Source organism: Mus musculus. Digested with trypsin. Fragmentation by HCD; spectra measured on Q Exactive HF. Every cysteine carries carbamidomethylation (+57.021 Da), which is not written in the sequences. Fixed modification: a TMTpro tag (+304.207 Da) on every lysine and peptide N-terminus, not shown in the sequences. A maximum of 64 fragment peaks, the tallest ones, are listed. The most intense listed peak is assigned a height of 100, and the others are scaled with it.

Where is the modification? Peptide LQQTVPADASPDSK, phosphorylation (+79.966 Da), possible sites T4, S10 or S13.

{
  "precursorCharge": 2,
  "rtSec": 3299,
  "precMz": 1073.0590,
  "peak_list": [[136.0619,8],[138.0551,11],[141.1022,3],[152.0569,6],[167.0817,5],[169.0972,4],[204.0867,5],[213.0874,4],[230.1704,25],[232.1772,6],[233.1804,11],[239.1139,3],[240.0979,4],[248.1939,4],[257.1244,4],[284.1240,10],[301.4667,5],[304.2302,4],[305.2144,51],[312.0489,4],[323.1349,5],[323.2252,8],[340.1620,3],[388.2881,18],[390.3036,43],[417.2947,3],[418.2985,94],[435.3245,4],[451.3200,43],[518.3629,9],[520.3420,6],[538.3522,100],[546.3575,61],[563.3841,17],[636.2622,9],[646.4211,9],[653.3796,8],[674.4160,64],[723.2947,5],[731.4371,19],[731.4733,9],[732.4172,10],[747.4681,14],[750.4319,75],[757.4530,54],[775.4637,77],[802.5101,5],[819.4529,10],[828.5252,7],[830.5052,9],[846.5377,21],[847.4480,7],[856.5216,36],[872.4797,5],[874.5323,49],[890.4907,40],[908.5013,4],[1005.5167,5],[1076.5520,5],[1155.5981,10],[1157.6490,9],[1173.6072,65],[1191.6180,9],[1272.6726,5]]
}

Take y2 at 538.3522, y3 at 653.3796 and y4 at 750.4319: this evidence fits S10 and not S13. The assignment to S10 agrees with b4 at 775.4637, b5 at 874.5323 and b8 at 1157.6490, while the assignment to T4 does not. The site of modification is S10; the peptide is LQQTVPADAS[Phospho]PDSK.

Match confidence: almost certain
Peak identities: {"451.3200": "y1", "538.3522": "y2", "653.3796": "y3", "750.4319": "y4", "418.2985": "b1", "546.3575": "b2", "674.4160": "b3", "775.4637": "b4", "874.5323": "b5", "1157.6490": "b8", "520.3420": "y2-18", "732.4172": "y4-18", "819.4529": "y5-98", "890.4907": "y6-98", "1005.5167": "y7-98", "1076.5520": "y8-98", "1173.6072": "y9-98", "1272.6726": "y10-98", "757.4530": "b4-18", "856.5216": "b5-18", "390.3036": "a1", "518.3629": "a2", "646.4211": "a3", "747.4681": "a4", "846.5377": "a5", "141.1022": "int PA-28", "169.0972": "int PA", "213.0874": "int PD", "257.1244": "int QQ", "284.1240": "int PAD", "305.2144": "intact tag"}